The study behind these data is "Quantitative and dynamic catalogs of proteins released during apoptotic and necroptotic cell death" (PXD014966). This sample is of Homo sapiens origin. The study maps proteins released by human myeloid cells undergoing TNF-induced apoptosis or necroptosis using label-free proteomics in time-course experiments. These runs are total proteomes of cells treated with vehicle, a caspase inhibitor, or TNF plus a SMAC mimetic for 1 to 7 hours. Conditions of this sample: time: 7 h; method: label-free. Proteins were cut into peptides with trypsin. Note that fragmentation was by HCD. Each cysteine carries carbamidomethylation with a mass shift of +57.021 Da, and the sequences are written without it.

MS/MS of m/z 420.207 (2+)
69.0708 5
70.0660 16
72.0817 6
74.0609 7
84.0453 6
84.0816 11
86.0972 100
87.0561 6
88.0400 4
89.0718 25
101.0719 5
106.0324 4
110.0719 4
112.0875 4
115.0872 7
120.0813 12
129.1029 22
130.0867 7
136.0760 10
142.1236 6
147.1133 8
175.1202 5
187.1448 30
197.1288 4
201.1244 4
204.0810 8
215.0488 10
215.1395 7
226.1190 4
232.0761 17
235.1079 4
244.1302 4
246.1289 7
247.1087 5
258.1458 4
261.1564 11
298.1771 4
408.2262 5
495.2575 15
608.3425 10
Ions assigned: 147.1133 y1 +K, 261.1564 y2 +N, 408.2262 y3 +F, 495.2575 y4 +S, 608.3425 y5 +I, 232.0761 b2 +AC, 129.1029 y1-H2O, 130.0867 y1-NH3, 244.1302 y2-NH3, 204.0810 a2, 201.1244 int. IS, 235.1079 int. SF, 84.0816 immonium K-NH3, 86.0972 immonium L/I, 87.0561 immonium N, 120.0813 immonium F
Rank 1: ACISFNK (0.99)
Modifications: only the fixed ones | Chemical formula: C36H58N10O11S | Intensity explained: 57% | Bonds covered: 5 of 6 | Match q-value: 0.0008 | Source protein: RNA polymerase-associated protein CTR9 homolog (CTR9, Q6PD62) | Position in protein: 170-176 | Observed mass: 838.399 Da | Residues the ladder does not order: A1-C2